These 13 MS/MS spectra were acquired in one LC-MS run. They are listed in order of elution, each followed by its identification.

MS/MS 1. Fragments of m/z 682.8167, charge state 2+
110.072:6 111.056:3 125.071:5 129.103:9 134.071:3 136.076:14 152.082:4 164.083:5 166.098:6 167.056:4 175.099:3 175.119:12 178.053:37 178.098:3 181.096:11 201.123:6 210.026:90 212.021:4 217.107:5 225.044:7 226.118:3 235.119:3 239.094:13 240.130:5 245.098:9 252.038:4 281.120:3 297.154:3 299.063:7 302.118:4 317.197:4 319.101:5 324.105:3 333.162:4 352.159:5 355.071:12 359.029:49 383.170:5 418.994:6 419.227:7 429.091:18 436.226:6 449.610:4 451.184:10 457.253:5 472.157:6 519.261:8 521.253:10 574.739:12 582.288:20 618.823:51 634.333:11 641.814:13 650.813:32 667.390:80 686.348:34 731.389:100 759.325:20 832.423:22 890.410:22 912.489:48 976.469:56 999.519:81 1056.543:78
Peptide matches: {"M(ox)PGSGSTPLGM(ox)AAR": "98%"}
Modifications: oxidation on M1 and oxidation on M11
Ion assignments: 175.12 [y1], 181.10 [b2-CH4SO], 245.10 [b2], 302.12 [b3], 317.20 [y3], 457.25 [y5-CH4SO], 521.25 [y5], 634.33 [y6], 667.39 [y7-CH4SO], 731.39 [y7], 832.42 [y8], 912.49 [y10-CH4SO], 976.47 [y10], 999.52 [y11-CH4SO], 1056.54 [y12-CH4SO]

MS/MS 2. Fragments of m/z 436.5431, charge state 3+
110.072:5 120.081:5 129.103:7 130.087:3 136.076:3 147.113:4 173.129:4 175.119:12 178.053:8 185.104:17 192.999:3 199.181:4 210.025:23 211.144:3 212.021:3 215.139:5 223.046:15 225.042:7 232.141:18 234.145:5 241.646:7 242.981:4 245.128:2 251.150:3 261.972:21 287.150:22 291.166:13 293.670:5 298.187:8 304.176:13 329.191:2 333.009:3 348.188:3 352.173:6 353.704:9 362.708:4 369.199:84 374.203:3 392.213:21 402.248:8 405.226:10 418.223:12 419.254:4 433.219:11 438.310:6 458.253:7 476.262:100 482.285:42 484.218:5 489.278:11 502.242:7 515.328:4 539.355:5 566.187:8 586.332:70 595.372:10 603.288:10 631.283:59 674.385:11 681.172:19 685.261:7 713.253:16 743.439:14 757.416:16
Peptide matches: {"WTM(ox)YDILGHR": "90%"}
Modifications: oxidation on M3
Ion assignments: 110.07 [Imm-H], 136.08 [Imm-Y], 175.12 [y1], 185.10 [y3^2+], 241.65 [y4^2+], 298.19 [y5^2+], 352.17 [y3-NH3], 369.20 [y3], 482.29 [y4], 502.24 [y8-NH3^2+], 595.37 [y5]

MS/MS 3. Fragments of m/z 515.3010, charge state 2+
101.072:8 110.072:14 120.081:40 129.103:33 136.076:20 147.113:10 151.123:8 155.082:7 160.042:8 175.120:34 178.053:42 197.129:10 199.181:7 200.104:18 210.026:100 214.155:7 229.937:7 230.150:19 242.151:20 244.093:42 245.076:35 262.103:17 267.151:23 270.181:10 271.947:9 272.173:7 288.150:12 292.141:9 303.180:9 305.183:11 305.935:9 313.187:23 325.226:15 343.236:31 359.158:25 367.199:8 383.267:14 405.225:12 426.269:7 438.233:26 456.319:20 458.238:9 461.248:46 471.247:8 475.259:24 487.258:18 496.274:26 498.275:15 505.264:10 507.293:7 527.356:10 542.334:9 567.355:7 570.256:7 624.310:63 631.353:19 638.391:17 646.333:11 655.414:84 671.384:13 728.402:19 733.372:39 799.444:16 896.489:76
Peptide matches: {"TKIIAQIQD": "99%"}
Modifications: none
Ion assignments: 101.07 [Imm-Q], 230.15 [b2], 244.09 [y2-H2O], 245.08 [y2-NH3], 262.10 [y2], 313.19 [int IAQ], 325.23 [b3-H2O], 343.24 [b3], 426.27 [int IIAQ], 456.32 [b4], 527.36 [b5], 638.39 [b6-NH3], 655.41 [b6]

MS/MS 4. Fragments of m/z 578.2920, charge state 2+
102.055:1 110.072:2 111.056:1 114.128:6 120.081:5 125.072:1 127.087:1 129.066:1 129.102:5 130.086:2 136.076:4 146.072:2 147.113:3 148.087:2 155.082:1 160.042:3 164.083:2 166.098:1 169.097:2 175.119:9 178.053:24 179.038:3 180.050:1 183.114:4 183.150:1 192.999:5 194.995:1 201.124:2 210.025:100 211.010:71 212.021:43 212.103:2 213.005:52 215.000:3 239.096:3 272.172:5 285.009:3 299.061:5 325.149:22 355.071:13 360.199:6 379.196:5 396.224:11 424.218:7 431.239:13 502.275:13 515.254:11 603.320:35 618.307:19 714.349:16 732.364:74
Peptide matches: {"(pyro)-QVNVETAAGAGR": "99%"}
Modifications: cyclisation to pyroglutamate on the N-terminus
Ion assignments: 102.06 [Imm-E], 175.12 [y1], 183.11 [a2], 325.15 [b3], 360.20 [y4], 396.22 [a4], 424.22 [b4], 431.24 [y5], 502.28 [y6], 603.32 [y7], 714.35 [y8-H2O], 732.36 [y8]

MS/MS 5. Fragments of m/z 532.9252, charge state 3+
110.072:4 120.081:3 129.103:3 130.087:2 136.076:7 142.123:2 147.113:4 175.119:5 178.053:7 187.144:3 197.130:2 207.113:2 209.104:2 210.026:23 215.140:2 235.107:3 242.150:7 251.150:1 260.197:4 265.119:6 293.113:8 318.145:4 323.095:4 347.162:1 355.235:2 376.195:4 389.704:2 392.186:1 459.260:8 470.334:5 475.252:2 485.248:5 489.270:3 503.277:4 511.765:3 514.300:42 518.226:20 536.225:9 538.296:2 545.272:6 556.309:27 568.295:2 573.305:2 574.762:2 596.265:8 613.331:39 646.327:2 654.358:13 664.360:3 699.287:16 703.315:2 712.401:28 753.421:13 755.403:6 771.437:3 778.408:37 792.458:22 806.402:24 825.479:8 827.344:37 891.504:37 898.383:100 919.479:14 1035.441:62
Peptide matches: {"LTSFLHAQYC(cam)SNR": "99%"}
Modifications: carbamidomethylation on C10
Ion assignments: 110.07 [Imm-H], 120.08 [Imm-F], 136.08 [Imm-Y], 175.12 [y1], 187.14 [a2], 197.13 [b2-H2O], 215.14 [b2], 376.20 [y3], 485.25 [int SFLH], 518.23 [y8^2+], 536.23 [y4], 574.76 [y9^2+], 699.29 [y5], 703.32 [b12-NH3^2+], 827.34 [y6], 898.38 [y7], 1035.44 [y8]

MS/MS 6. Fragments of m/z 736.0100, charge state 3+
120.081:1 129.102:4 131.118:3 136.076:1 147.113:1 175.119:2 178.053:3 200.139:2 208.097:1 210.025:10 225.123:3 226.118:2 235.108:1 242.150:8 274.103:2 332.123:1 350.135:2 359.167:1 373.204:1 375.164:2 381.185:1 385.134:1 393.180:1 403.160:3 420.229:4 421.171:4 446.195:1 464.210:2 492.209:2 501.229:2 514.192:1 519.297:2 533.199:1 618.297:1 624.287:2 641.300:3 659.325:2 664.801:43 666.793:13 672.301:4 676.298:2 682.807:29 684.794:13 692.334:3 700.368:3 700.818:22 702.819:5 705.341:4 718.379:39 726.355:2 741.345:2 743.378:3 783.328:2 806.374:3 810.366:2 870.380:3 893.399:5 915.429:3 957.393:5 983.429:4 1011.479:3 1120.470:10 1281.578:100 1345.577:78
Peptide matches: {"LQADSFAKPQYSSTM(ox)DC(cam)LK": "90%"}
Modifications: oxidation on M15 and carbamidomethylation on C17
Ion assignments: 120.08 [Imm-F], 129.10 [y1-H2O], 136.08 [Imm-Y], 147.11 [y1], 225.12 [b2-NH3], 242.15 [b2], 274.10 [int ADS], 332.12 [int DSF-H2O], 350.14 [int DSF], 420.23 [y3], 421.17 [int ADSF], 783.33 [y6], 806.37 [y7-CH4SO], 870.38 [y7], 893.40 [y8-CH4SO], 957.39 [y8], 1120.47 [y9], 1281.58 [y11-CH4SO], 1345.58 [y11]

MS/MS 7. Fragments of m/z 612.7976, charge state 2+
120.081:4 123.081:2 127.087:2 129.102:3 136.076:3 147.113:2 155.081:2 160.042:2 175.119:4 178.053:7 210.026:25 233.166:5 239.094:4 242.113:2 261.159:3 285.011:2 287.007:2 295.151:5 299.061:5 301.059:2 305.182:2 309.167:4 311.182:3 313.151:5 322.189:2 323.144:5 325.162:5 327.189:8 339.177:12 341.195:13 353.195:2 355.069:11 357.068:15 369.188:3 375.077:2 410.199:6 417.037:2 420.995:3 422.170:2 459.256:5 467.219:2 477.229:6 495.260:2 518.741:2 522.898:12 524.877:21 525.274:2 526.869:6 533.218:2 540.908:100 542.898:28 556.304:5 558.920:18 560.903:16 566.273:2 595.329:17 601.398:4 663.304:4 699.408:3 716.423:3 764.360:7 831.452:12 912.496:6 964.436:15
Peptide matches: {"FLAETWGESGK": "90%"}
Modifications: none
Ion assignments: 120.08 [Imm-F], 129.10 [y1-H2O], 147.11 [y1], 233.17 [a2], 261.16 [b2], 477.23 [y5], 663.30 [y6], 764.36 [y7], 964.44 [y9]

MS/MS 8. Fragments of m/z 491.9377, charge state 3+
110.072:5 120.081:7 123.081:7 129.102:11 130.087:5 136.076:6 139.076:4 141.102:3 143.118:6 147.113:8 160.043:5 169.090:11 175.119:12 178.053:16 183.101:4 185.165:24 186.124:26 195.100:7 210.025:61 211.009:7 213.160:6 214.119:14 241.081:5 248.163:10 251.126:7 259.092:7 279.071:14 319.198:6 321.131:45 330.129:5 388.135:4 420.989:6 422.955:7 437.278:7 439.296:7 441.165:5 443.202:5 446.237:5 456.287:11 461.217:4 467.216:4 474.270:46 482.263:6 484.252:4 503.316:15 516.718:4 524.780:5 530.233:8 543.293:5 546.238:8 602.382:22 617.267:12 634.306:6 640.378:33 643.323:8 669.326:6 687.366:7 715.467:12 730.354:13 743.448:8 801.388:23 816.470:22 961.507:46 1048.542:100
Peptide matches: {"IVNVSSSFHALATK": "99%"}
Modifications: none
Ion assignments: 110.07 [Imm-H], 120.08 [Imm-F], 129.10 [y1-H2O], 130.09 [y1-NH3], 147.11 [y1], 185.17 [a2], 213.16 [b2], 248.16 [y2], 319.20 [y3], 443.20 [int SFHA], 503.32 [y5], 524.78 [y10^2+], 640.38 [y6], 687.37 [b7], 961.51 [y9], 1048.54 [y10]

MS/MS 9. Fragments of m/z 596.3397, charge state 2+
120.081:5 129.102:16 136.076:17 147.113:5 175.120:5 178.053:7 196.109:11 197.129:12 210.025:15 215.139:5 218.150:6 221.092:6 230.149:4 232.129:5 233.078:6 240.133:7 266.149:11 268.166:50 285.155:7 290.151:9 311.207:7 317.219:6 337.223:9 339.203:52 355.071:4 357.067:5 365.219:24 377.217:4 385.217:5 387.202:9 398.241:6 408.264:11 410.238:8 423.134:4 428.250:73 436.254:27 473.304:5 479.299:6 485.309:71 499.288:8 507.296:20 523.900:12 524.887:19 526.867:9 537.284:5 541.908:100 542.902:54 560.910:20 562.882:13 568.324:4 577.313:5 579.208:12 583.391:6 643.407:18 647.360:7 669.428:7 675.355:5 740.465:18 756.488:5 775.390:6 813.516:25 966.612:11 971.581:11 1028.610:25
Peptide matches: {"YGGTGLGLNLVK": "90%"}
Modifications: none
Ion assignments: 129.10 [y1-H2O], 136.08 [Imm-Y], 147.11 [y1], 221.09 [b2], 473.30 [y4], 643.41 [y6], 756.49 [y7], 813.52 [y8], 971.58 [y10], 1028.61 [y11]

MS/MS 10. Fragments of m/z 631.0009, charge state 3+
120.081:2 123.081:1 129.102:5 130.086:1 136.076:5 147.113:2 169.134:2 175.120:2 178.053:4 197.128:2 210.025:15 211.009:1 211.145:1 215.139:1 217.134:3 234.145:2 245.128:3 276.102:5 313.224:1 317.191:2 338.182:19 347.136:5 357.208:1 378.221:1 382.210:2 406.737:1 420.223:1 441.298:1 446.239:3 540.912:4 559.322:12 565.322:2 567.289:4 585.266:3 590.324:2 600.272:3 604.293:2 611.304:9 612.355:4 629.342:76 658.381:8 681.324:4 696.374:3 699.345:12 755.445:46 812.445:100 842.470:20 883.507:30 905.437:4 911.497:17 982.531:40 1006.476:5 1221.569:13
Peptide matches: {"KLAPFLSQTSHNFWSK": "90%"}
Modifications: none
Ion assignments: 120.08 [Imm-F], 129.10 [y1-H2O], 130.09 [y1-NH3], 147.11 [y1], 197.13 [b4-NH3^2+], 234.15 [y2], 313.22 [b3], 420.22 [y3], 567.29 [y4], 681.32 [y5], 905.44 [y7], 1006.48 [y8], 1221.57 [y10]

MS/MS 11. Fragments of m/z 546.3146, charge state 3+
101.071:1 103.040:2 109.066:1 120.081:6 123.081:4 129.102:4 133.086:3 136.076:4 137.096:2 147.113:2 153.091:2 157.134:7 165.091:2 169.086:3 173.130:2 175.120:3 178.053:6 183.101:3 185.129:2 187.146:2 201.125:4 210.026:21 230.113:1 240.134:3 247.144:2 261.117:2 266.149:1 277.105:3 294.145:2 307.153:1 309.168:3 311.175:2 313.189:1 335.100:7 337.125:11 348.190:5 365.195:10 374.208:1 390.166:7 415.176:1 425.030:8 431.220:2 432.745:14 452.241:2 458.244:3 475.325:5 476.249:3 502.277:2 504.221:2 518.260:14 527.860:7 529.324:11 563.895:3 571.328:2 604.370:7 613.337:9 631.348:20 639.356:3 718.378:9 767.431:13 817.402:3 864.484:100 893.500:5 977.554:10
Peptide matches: {"ALQTVFIPYEKLSK": "99%"}
Modifications: none
Ion assignments: 101.07 [Imm-Q], 120.08 [Imm-F], 129.10 [y1-H2O], 136.08 [Imm-Y], 147.11 [y1], 157.13 [a2], 173.13 [int TV-CO], 185.13 [b2], 201.13 [int TV], 230.11 [int QT], 247.14 [int VF], 313.19 [b3], 348.19 [int TVF], 374.21 [int IPY], 390.17 [int PYE], 432.75 [y7^2+], 475.33 [y4], 476.25 [int QTVF], 518.26 [int PYEK], 604.37 [y5], 631.35 [int PYEKL], 718.38 [int PYEKLS], 767.43 [y6], 864.48 [y7], 977.55 [y8]

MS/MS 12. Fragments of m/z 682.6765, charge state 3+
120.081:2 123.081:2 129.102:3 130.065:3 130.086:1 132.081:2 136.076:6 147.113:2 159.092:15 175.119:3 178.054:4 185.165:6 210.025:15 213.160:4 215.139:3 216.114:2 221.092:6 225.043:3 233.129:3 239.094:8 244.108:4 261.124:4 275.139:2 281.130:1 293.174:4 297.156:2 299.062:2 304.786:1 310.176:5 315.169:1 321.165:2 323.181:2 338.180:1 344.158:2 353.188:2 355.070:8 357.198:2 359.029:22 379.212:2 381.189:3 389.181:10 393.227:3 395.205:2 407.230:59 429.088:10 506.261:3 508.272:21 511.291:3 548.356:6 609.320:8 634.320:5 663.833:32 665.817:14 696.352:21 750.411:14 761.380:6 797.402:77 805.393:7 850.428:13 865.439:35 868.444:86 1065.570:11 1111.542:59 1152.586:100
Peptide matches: {"YGVSVGASTLGWATSTTPYK": "99%"}
Modifications: none
Ion assignments: 129.10 [y1-H2O], 130.09 [y1-NH3], 136.08 [Imm-Y], 147.11 [y1], 159.09 [Imm-W], 215.14 [int TL], 216.11 [int GW-CO], 221.09 [b2], 233.13 [int PY-CO], 244.11 [int GW], 261.12 [int PY], 310.18 [y2], 315.17 [int SVGA], 389.18 [b4-H2O], 407.23 [y3], 506.26 [b5], 508.27 [y4], 609.32 [y5], 634.32 [b7], 696.35 [y6], 797.40 [y7], 850.43 [y8-H2O], 868.44 [y8], 1111.54 [y10]

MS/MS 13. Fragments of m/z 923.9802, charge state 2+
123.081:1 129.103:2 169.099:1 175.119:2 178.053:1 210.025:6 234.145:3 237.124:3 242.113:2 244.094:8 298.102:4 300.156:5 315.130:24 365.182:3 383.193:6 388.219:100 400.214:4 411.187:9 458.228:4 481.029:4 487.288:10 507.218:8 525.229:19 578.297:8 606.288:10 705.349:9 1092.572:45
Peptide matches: {"QDAIDLVSGAYQVVPGSK": "90%"}
Modifications: none
Ion assignments: 129.10 [y1-H2O], 234.15 [y2], 242.11 [int PGS], 244.09 [b2], 298.10 [b3-NH3], 300.16 [int DAI], 315.13 [b3], 388.22 [y4], 411.19 [b4-NH3], 487.29 [y5], 525.23 [b5-H2O], 1092.57 [y11]

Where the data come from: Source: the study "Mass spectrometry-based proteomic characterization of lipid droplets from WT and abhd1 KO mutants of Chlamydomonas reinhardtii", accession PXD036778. The sample was sourced from Chlamydomonas reinhardtii. Lipid droplets were isolated from nitrogen-starved Chlamydomonas reinhardtii wild type and two abhd1 insertional knockout mutants. Label-free proteomics compares the LD protein composition between the mutants and wild type, with three replicates each. Lipid droplets isolated by sucrose gradient flotation from French-press lysed N-starved cells, detergent and salt washed, trypsin digested, nanoLC-MS/MS on Q Exactive HF, label-free. Recorded for this sample: material: isolated lipid droplets; treatment: nitrogen starvation; genotype: wild type. Digestion was done with trypsin. The spectra were recorded on Q Exactive HF.